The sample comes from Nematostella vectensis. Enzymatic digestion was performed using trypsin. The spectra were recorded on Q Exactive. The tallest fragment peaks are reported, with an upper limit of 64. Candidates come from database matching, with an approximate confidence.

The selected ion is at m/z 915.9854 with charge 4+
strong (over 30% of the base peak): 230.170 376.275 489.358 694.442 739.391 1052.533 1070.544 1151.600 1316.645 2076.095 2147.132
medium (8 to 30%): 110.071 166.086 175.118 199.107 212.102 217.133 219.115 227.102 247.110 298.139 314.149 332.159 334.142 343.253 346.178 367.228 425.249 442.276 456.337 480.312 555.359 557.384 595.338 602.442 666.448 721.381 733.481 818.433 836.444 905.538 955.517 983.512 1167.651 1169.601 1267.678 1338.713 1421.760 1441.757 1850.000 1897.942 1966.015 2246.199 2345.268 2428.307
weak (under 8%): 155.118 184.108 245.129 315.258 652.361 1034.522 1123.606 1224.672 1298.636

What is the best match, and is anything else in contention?
(tmt)-HIDGSPFSVM(ox)VVAPEANAIGRPC(cam)GVGLEIPGLR
Estimated probability: 0.99
Next best: nothing close

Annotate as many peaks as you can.
y1 175.12, y4 442.28, y5 555.36, y12 1267.68, y18 1850.00, y20 2076.10, y21 2147.13, y22 2246.20, y22++ 1123.61, y23 2345.27, b1 367.23, b2 480.31, b3 595.34, b4 652.36, b5 739.39, b6 836.44, b7 983.51, b8 1070.54, b9 1169.60, b10 1316.65, b18++ 1034.52, y4-NH3 425.25, y24-CH4SO 2428.31, b5-H2O 721.38, b6-H2O 818.43, b8-H2O 1052.53, b9-H2O 1151.60, b10-H2O 1298.64, a7 955.52, int. PE-CO 199.11, int. PF-CO 217.13, int. VM(ox)-CO 219.12, int. PE 227.10, int. PF 245.13, int. VM(ox) 247.11, int. APE 298.14, int. SPF-H2O 314.15, int. SPF 332.16, int. SVM(ox) 334.14, int. VM(ox)V 346.18, H immonium 110.07, tag ion 230.17